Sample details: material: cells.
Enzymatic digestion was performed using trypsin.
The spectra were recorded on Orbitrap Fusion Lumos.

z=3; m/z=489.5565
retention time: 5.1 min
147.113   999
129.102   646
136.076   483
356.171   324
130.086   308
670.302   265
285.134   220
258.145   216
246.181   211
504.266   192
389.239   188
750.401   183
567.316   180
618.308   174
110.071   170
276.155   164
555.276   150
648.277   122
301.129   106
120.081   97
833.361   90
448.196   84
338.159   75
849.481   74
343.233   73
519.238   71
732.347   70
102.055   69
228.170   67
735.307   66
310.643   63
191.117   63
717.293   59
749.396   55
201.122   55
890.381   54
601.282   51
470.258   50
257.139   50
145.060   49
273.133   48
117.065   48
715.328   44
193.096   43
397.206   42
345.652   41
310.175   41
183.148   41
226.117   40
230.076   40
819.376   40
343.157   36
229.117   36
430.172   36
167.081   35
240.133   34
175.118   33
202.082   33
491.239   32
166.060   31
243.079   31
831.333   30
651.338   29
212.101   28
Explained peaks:
- immonium E, 102.055
- immonium H, 110.071
- immonium F, 120.081
- y1-H2O, 129.102
- y1-NH3, 130.086
- immonium Y, 136.076
- y1, 147.113
- a2, 191.117
- internal-DL-CO, 201.122
- internal-SN, 202.082
- internal-DL, 229.117
- internal-ND, 230.076
- internal-FH-CO, 257.139
- y2-H2O, 258.145
- internal-HY-CO, 273.133
- y2, 276.155
- internal-FH, 285.134
- internal-HY, 301.129
- b3-H2O, 338.159
- b3, 356.171
- y3, 389.239
- internal-HYE, 430.172
- internal-FHY, 448.196
- a4, 491.239
- y4, 504.266
- b4, 519.238
- y5-NH3, 601.282
- y5, 618.308
- b5, 648.277
- y6-NH3, 715.328
- b6-H2O, 717.293
- y6, 732.347
- b6, 735.307
- y7, 819.376
- b7-H2O, 831.333
Assignment: AFHYESNNDLEK (prob. 99%)
Molecular formula: C64H91N17O23
Calculated monoisotopic mass: 1465.6474 Da
Measured neutral mass: 1465.648 Da